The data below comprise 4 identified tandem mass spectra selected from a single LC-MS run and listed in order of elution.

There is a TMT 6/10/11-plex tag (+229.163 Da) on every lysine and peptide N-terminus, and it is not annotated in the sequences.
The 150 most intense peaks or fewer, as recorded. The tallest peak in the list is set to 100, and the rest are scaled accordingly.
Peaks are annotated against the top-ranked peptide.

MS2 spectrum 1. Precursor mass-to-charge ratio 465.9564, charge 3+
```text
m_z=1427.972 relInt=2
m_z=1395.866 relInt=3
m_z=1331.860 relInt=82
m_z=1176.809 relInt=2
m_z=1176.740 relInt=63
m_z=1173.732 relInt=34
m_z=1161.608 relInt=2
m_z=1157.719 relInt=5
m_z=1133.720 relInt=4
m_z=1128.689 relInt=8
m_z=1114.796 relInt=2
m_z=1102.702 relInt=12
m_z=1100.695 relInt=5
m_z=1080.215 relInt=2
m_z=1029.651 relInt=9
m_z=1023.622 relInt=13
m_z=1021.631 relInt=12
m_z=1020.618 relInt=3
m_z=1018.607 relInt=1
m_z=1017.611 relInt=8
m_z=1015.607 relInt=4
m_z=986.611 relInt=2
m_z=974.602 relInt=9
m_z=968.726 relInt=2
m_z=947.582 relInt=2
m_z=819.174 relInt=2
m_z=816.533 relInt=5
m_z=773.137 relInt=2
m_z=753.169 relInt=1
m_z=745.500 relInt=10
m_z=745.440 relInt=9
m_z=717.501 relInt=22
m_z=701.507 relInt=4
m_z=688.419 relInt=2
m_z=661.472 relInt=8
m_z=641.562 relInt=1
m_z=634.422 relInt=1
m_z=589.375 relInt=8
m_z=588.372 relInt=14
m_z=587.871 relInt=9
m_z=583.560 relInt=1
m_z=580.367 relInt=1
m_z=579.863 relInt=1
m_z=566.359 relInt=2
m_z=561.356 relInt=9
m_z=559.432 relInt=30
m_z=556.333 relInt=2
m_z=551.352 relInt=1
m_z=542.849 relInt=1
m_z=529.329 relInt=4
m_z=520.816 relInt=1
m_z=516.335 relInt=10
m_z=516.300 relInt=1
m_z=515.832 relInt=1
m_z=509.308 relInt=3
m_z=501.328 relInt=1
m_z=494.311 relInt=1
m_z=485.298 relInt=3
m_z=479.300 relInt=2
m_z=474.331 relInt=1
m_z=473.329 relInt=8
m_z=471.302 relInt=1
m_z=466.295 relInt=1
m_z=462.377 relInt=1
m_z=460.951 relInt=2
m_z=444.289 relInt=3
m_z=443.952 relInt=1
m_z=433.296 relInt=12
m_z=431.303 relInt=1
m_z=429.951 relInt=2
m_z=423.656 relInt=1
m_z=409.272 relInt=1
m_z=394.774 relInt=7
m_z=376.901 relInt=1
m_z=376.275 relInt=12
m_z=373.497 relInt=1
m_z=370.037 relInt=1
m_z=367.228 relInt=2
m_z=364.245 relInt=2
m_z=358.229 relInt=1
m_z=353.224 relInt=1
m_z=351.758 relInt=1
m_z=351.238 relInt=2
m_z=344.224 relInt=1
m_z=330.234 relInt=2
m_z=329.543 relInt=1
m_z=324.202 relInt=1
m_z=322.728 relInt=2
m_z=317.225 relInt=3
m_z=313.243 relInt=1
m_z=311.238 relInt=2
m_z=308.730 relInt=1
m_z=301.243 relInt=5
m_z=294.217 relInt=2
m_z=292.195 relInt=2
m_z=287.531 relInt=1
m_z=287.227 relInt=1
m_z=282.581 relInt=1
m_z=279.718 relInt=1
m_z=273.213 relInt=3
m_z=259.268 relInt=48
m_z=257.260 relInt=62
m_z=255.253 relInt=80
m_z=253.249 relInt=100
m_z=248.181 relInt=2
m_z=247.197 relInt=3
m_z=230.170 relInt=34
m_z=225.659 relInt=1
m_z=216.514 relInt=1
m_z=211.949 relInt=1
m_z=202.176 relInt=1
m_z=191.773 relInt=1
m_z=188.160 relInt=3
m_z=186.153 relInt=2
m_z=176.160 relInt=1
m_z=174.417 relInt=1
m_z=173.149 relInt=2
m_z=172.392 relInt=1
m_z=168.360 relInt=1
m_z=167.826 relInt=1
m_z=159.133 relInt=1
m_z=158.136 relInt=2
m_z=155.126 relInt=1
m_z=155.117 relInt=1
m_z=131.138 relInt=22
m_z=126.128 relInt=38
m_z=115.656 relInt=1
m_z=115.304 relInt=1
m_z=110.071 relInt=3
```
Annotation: 126.128: reporter ion, 230.170: cleaved tag, 559.432: a1, 717.501: a3, 131.138: reporter ion, 376.275: y1, 433.296: y2, 745.500: b3, 516.335: y3-CH4SO, 745.440: y6-CH4SO, 816.533: b4, 1395.866: precursor, 294.217: b1++, 688.419: y5-CH4SO, 322.728: b2++, 364.245: b3-H2O++
Top hit: KGTAM(ox)GK, 0.90

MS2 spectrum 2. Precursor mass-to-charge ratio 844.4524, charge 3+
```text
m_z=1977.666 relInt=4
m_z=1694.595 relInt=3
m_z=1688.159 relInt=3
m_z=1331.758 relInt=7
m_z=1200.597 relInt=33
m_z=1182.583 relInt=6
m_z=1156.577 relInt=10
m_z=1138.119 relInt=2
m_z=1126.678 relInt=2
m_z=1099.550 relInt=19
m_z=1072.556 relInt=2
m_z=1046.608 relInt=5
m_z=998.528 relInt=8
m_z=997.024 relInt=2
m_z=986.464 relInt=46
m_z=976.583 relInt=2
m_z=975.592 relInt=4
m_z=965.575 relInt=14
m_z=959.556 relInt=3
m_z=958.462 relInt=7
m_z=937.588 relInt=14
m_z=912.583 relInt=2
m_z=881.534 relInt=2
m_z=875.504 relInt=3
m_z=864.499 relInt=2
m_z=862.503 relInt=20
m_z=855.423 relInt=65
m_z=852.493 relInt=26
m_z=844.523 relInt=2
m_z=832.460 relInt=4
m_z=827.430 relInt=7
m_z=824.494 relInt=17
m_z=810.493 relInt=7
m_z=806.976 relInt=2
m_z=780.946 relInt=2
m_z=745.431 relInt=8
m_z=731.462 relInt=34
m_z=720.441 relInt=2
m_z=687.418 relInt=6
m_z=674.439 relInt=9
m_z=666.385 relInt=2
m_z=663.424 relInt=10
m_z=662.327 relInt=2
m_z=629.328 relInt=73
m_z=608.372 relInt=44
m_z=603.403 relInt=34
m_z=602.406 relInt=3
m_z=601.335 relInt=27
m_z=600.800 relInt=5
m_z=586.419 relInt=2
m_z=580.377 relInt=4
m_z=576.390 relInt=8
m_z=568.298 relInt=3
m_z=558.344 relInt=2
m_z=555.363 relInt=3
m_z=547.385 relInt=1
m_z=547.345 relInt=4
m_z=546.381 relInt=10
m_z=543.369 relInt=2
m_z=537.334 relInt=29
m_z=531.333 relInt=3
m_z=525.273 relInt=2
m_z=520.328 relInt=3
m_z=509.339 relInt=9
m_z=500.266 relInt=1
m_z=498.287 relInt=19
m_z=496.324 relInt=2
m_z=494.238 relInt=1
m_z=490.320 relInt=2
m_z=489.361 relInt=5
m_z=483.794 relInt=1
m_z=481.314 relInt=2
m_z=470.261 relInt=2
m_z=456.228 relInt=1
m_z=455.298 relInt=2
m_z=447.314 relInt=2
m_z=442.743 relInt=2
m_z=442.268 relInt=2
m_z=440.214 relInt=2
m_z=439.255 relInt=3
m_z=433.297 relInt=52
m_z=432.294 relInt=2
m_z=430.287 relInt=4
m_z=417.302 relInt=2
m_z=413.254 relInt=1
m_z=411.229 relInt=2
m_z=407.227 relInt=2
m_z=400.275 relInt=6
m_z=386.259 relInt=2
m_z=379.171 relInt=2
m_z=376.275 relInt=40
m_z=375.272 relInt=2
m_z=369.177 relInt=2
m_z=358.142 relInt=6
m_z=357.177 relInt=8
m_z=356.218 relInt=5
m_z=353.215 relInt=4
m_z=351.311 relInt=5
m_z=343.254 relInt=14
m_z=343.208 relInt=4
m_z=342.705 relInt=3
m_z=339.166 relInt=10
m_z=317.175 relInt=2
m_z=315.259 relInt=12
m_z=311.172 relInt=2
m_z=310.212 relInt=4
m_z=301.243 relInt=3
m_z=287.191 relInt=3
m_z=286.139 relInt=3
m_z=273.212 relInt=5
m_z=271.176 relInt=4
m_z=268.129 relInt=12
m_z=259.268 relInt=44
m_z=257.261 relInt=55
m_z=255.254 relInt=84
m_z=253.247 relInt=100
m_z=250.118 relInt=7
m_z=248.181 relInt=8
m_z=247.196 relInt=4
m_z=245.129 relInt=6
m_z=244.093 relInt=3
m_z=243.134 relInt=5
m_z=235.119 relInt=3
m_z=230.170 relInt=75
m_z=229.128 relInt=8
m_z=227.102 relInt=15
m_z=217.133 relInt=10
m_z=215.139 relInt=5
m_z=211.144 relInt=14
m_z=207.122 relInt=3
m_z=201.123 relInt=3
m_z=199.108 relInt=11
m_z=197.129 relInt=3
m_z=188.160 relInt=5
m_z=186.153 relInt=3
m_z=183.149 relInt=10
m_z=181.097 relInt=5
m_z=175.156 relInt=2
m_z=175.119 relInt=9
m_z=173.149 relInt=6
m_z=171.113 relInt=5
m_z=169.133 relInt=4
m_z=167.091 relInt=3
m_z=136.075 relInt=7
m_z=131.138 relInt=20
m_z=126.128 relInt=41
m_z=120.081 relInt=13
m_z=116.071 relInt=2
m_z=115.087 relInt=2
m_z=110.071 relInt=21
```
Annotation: 230.170: cleaved tag, 629.328: b5, 855.423: b7, 433.297: y2, 986.464: b8, 126.128: reporter ion, 376.275: y1, 603.403: y4, 731.462: y6, 1200.597: b10, 601.335: a5, 131.138: reporter ion, 862.503: y7, 498.287: b4, 1099.550: b9, 268.129: internal PTS-H2O, 546.381: y3, 674.439: y5, 357.177: internal PTSA, 1331.758: y12, 958.462: a8, 827.430: a7, 358.142: internal MPE, 1182.583: b10-H2O, 975.592: y8, 287.191: b1, 286.139: internal PTS, 666.385: y12++, 470.261: internal PTSAI, 547.385: y3 isotope
Top hit: GGPGMPEMLTPTSAIMGAGLGK, 0.99

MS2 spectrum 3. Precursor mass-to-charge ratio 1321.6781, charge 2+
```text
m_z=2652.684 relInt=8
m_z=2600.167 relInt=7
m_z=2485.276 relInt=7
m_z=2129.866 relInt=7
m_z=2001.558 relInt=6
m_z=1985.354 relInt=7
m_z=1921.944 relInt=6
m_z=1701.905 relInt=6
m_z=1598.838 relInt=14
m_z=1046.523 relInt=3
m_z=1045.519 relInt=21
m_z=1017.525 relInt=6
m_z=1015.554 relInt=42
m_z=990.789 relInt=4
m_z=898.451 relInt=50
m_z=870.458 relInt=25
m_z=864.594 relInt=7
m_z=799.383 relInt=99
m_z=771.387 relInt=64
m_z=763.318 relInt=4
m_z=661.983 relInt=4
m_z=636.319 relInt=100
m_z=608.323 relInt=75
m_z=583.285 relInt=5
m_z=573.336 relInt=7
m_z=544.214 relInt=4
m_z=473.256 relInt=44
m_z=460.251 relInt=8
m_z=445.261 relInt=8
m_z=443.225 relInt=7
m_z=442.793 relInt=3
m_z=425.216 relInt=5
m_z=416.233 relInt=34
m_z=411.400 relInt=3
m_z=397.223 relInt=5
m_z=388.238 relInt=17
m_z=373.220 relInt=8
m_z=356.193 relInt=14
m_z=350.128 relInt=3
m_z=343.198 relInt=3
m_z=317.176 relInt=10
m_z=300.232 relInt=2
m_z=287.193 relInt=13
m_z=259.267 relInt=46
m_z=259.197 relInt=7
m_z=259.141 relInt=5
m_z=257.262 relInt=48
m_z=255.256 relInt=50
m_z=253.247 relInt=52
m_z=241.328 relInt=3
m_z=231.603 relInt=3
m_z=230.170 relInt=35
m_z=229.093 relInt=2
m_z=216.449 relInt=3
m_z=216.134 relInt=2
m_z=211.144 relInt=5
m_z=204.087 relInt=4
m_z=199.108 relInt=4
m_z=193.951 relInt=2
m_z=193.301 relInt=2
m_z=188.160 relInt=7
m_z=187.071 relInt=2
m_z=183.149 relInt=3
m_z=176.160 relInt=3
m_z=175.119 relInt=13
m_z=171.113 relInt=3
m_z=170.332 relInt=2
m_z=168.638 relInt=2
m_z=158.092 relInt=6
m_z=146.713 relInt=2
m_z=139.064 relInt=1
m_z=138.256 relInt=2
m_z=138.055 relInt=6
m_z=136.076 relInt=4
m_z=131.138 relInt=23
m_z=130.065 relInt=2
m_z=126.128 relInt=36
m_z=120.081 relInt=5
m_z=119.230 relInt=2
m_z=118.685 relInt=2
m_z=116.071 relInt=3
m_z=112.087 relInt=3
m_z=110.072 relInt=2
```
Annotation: 636.319: b4, 799.383: b5, 608.323: a4, 771.387: a5, 898.451: b6, 473.256: b3, 1015.554: y10, 126.128: reporter ion, 230.170: cleaved tag, 416.233: b2, 870.458: a6, 131.138: reporter ion, 1045.519: b7, 388.238: a2, 356.193: y3-NH3, 175.119: y1, 287.193: b1, 373.220: y3, 460.251: y4, 445.261: a3, 443.225: y4-NH3, 573.336: y5, 259.197: a1, 1017.525: a7, 158.092: y1-NH3, 397.223: internal PLW, 259.141: y2-NH3, 120.081: imm F, 211.144: internal PL, 583.285: internal PLWAD, 136.076: imm Y, 199.108: internal PT, 183.149: internal PL-CO, 171.113: internal GI, 1046.523: b7 isotope, 112.087: imm R-NH3, 229.093: internal NGG, 187.071: internal EG
Top hit: GEGYYVFPLWADNGGITLSPTR, 0.99

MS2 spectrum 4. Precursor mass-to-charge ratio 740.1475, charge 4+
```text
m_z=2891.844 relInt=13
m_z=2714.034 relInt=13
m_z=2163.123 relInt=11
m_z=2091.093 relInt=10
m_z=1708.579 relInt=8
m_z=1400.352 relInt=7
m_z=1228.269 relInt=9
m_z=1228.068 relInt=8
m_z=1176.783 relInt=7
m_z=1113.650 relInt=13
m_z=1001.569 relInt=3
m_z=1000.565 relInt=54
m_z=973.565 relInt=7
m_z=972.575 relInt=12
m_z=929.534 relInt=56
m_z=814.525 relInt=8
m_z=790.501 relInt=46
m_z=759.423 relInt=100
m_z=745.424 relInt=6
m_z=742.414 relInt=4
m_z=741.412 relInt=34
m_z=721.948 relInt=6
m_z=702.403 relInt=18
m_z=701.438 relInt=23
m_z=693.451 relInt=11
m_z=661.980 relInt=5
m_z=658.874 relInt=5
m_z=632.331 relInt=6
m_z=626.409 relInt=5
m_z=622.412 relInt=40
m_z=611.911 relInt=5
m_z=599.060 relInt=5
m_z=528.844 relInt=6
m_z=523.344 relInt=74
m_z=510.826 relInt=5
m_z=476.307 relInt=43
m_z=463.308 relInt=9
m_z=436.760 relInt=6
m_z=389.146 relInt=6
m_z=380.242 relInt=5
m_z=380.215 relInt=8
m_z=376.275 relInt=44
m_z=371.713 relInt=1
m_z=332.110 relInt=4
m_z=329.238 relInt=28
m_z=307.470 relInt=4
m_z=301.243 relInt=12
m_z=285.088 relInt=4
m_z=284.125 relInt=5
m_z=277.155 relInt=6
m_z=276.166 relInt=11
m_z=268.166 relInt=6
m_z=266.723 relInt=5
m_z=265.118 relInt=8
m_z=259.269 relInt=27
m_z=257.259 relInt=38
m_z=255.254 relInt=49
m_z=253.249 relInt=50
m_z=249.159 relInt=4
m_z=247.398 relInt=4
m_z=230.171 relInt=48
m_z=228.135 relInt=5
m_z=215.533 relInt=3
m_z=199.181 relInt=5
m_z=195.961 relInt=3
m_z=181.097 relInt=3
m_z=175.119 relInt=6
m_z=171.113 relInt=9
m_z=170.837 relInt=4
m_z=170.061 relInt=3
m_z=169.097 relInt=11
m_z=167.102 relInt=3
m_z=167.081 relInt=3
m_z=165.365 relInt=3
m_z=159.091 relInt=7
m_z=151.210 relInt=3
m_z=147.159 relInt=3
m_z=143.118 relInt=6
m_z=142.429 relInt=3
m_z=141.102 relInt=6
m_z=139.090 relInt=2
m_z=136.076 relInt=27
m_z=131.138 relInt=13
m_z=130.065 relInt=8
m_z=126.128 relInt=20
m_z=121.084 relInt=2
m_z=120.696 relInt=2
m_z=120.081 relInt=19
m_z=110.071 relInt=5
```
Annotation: 759.423: b5, 523.344: y2, 929.534: b7, 1000.565: b8, 230.171: cleaved tag, 790.501: y5, 376.275: y1, 476.307: b2, 622.412: y3, 329.238: b1, 136.076: imm Y, 126.128: reporter ion, 120.081: imm F, 702.403: b4, 131.138: reporter ion, 1113.650: b9, 972.575: a8, 301.243: a1, 693.451: y4, 169.097: internal PA, 171.113: internal GL, 159.091: imm W, 141.102: internal PA-CO, 143.118: internal GL-CO, 268.166: internal PAV, 389.146: internal SWD, 277.155: internal IY, 284.125: internal PEG, 228.135: internal GLG, 249.159: internal IY-CO, 1001.569: b8 isotope, 121.084: imm F isotope
Top hit: VFPEGLGALIYENSWDM(ox)PAVFK, 0.99

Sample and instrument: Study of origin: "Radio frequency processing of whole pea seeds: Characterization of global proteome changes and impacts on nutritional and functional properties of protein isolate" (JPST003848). The sample was taken from Lathyrus oleraceus subsp. oleraceus. Digest: trypsin. The experiment used Q Exactive as its mass spectrometer.